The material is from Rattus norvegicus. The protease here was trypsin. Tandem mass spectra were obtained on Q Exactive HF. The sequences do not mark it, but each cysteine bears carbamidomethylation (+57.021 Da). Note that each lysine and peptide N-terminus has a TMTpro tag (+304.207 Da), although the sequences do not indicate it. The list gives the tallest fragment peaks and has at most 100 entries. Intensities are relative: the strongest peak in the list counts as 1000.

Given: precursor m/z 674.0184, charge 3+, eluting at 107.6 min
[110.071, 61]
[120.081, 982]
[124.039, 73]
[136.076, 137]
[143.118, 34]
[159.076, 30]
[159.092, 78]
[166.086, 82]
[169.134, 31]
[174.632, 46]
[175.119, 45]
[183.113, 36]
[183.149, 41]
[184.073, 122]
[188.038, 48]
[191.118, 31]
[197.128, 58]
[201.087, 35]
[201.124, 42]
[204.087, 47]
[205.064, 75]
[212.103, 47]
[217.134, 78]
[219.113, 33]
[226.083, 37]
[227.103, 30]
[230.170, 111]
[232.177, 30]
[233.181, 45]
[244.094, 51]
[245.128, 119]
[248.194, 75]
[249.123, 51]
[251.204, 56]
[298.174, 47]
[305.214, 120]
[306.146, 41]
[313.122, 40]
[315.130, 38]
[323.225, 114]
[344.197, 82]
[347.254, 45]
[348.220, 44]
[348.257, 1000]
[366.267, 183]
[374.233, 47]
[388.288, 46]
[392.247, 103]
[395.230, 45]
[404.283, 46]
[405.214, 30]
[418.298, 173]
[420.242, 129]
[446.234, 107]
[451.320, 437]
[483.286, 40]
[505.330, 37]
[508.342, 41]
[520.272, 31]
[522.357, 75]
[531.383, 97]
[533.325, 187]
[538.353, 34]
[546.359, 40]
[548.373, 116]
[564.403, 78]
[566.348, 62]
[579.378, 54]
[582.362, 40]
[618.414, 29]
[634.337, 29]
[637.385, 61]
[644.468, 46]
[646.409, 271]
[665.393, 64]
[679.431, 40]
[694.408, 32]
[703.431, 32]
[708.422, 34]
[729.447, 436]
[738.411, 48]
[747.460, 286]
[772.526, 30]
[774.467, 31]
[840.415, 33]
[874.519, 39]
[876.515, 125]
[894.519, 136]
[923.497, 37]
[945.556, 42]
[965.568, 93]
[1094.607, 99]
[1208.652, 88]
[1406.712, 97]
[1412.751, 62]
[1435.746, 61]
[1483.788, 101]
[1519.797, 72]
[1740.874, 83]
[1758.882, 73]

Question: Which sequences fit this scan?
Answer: DILTFAENPFVVGM[Oxidation]F (almost certain, 98%)

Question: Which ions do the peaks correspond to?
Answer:
166.086  y1 +F
313.122  y2 +M[Oxidation]
420.242  b1 +D
533.325  b2 +I
646.409  b3 +L
747.460  b4 +T
894.519  b5 +F
965.568  b6 +A
1094.607  b7 +E
1208.652  b8 +N
249.123  y2-CH4SO
306.146  y3-CH4SO
405.214  y4-CH4SO
729.447  b4-H2O
876.515  b5-H2O
1435.746  b10-NH3
392.247  a1
505.330  a2
618.414  a3
315.130  internal AEN
344.197  internal PFV
120.081  imm(F)
305.214  tag ion

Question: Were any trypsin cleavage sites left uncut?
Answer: No site was missed.